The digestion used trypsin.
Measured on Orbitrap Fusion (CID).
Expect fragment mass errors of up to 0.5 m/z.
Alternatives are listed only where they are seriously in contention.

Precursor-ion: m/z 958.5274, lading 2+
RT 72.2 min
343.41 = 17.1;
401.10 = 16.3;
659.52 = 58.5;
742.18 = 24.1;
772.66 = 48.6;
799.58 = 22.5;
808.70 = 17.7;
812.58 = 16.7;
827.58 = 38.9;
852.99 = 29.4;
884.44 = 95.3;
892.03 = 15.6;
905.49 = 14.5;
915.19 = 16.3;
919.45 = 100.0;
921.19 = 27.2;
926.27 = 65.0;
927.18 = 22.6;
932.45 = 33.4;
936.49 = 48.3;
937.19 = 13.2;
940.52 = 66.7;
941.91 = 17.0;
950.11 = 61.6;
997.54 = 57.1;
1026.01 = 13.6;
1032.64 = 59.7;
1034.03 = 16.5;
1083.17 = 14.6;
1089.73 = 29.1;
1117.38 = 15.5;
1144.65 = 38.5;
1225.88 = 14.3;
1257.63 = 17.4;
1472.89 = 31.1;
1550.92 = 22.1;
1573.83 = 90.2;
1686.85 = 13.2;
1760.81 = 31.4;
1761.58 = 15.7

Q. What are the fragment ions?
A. [(827.58, "y6"), (884.44, "y7 +G"), (997.54, "y8 +I"), (1144.65, "y9 +F"), (1257.63, "y10 +I"), (1472.89, "y12 +SQ"), (1573.83, "y13 +T"), (343.41, "b1 +[TMT6plex]-I"), (659.52, "b4 +TSQ"), (772.66, "b5 +I"), (919.45, "b6 +F"), (1032.64, "b7 +I"), (1089.73, "b8 +G")]

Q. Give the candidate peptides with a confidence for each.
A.
1. [TMT6plex]-ITSQIFIGPTYYQR (0.99)

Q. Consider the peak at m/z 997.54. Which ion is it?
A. That peak, m/z 997.54, is y8: the last 8 residues (IGPTYYQR), charge 1+.